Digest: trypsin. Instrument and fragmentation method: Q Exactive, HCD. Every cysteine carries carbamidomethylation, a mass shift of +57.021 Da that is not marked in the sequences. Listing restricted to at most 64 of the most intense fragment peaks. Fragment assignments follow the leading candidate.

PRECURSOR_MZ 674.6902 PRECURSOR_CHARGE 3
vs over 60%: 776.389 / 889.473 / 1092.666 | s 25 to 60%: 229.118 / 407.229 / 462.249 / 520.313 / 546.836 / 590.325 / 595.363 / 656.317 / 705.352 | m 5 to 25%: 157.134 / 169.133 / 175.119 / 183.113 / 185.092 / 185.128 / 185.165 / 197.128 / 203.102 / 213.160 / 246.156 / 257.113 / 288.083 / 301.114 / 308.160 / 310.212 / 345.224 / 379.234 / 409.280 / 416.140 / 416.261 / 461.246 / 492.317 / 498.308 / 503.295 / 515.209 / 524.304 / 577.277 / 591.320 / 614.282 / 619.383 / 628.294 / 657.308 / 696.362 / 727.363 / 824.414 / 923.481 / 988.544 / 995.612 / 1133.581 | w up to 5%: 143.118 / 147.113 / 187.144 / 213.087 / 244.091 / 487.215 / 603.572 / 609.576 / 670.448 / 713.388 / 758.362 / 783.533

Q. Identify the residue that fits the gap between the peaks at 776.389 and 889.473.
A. The residue matching the gap of 113.084 is leucine or isoleucine (L/I), residue mass 113.084.

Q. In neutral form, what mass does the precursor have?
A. 2021.049 Da = 3 × (m/z − 1.00728).

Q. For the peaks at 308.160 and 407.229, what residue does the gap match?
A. Here the gap is 99.069, a match for valine (V) with its residue mass of 99.068.

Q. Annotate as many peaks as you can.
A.
157.13 → internal-IA-CO
169.13 → internal-VP-CO
175.12 → y1
183.11 → a2
185.13 → internal-IA
185.17 → internal-VL-CO
197.13 → internal-VP
213.16 → internal-VL
244.09 → internal-DQ
246.16 → y2
288.08 → internal-DGD
301.11 → internal-GDQ
308.16 → b3
310.21 → internal-PVL
345.22 → y3
379.23 → a4
407.23 → b4
409.28 → internal-VPVL
416.14 → internal-DGDQ
416.26 → y4
492.32 → a5
503.30 → y5
520.31 → b5
524.30 → internal-PVLVD
590.33 → y6
619.38 → b6
705.35 → y7
776.39 → y8
889.47 → y9
988.54 → y10
1133.58 → b11

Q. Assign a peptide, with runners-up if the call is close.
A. (pyro)-QVPVLVDGDQVIADSSAVAR (almost certain, 99%)

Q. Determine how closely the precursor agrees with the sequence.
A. Using the theoretical m/z of 674.6883, one obtains an error of +2.9 ppm.

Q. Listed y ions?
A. y1, y2, y3, y4, y5, y6, y7, y8, y9 and y10.

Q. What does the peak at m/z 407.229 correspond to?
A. m/z 407.229 is assigned as b4, that is, the first 4 residues (QVPV), charge 1+.

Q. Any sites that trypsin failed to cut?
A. None.